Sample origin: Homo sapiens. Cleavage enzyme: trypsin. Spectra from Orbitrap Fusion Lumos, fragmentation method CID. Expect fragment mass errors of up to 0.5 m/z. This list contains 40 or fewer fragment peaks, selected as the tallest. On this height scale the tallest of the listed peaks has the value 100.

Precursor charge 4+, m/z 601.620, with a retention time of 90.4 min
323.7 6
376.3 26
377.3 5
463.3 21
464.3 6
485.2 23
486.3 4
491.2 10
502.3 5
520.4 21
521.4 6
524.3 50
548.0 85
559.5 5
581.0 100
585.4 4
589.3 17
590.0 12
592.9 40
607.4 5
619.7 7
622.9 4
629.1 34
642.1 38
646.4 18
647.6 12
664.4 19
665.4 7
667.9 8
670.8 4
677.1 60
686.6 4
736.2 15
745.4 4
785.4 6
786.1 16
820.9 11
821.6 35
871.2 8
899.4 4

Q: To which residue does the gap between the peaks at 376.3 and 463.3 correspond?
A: The step is 87.0; serine (S) has residue mass 87.0 and matches it.

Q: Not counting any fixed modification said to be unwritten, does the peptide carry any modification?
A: Yes, the peptide carries a TMT 6/10/11-plex tag on the N-terminus, a TMT 6/10/11-plex tag on K4 and a TMT 6/10/11-plex tag on K18.

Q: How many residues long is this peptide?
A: Number of residues: 18.

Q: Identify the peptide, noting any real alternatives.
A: [TMT6plex]-SQGK[TMT6plex]VLQATVVAVGSGSK[TMT6plex] (confidence 99%)

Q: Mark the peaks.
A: {"376.3": "y1", "377.3": "y1 iso1", "463.3": "y2", "464.3": "y2 iso1", "485.2": "b3-NH3", "486.3": "b3-NH3 iso1", "520.4": "y3", "521.4": "y3 iso1", "589.3": "y4-H2O", "607.4": "y4", "646.4": "y5-H2O", "664.4": "y5", "665.4": "y5 iso1", "686.6": "b9++", "736.2": "b10++", "745.4": "y6-H2O", "820.9": "b12++", "899.4": "b14++"}

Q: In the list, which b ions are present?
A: b9, b10, b12 and b14.

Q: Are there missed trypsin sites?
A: Uncut after K4; total 1.